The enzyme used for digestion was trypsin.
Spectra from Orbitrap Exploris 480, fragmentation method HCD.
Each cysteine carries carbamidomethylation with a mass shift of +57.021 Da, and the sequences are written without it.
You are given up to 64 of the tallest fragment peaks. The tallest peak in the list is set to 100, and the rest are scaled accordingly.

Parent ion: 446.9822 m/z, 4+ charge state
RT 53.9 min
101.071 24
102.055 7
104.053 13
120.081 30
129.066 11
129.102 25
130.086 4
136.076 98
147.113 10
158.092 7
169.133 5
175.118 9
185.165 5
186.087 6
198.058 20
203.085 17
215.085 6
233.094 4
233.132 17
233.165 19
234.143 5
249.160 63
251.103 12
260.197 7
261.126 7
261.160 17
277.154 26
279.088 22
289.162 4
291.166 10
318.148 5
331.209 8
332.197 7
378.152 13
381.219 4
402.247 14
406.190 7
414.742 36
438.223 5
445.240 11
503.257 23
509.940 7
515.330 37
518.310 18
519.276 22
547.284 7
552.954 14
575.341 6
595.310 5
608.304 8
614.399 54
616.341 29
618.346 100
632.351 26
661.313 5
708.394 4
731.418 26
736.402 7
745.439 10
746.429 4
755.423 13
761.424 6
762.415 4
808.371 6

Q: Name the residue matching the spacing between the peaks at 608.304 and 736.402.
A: Spacing 128.098 -> lysine (K), residue mass 128.095.

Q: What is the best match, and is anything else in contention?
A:
- GAENRFNFIKYPNSK (prob. 0.99)

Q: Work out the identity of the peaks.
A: 147.113 -> y(1), 234.143 -> y(2), 445.240 -> y(4), 608.304 -> y(5), 736.402 -> y(6), 509.940 -> y(12) 3+, 552.954 -> y(13) 3+, 129.066 -> b(2), 129.102 -> y(1)-H2O, 130.086 -> y(1)-NH3, 547.284 -> y(9)-NH3 2+, 101.071 -> a(2), 102.055 -> imm E, 120.081 -> imm F, 136.076 -> imm Y
Likely also present: M[Oxidation]MVILNR/2 at m/z 446.74, with 175.118 -> y(1), 289.162 -> y(2), 378.152 -> b(3), 402.247 -> y(3), 515.330 -> y(4), 614.399 -> y(5), 745.439 -> y(6)